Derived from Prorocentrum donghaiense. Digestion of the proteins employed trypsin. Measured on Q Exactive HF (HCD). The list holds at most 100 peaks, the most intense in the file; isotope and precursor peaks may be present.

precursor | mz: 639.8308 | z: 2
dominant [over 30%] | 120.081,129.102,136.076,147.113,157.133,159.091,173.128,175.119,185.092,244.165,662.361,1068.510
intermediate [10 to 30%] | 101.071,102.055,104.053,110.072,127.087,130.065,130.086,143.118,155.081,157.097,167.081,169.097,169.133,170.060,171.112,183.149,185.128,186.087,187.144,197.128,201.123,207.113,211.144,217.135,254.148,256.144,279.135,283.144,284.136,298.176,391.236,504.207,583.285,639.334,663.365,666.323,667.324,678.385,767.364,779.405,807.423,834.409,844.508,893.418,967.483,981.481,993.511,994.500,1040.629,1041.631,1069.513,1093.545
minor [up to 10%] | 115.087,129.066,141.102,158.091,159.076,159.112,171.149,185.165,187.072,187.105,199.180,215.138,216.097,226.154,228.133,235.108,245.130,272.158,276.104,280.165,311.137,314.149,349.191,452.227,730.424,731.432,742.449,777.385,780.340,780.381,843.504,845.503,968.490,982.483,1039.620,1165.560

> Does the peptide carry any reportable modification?
No.

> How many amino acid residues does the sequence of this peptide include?
12 residues long.

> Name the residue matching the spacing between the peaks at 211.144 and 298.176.
Gap 87.032: serine (S), residue mass 87.032.

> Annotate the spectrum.
* 120.081 = imm. F
* 136.076 = imm. Y
* 158.091 = y1-NH3
* 175.119 = y1
* 183.149 = a2
* 211.144 = b2
* 228.133 = internal LGG
* 280.165 = b3-H2O
* 298.176 = b3
* 452.227 = y4
* 504.207 = internal PSFGD
* 583.285 = y11++
* 662.361 = y6
* 663.365 = y6 isotope
* 777.385 = y7
* 834.409 = y8
* 981.481 = y9
* 982.483 = y9 isotope
* 1068.510 = y10
* 1069.513 = y10 isotope
* 1165.560 = y11

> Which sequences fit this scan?
IPSFGDPLGGYR
Estimated confidence: 0.90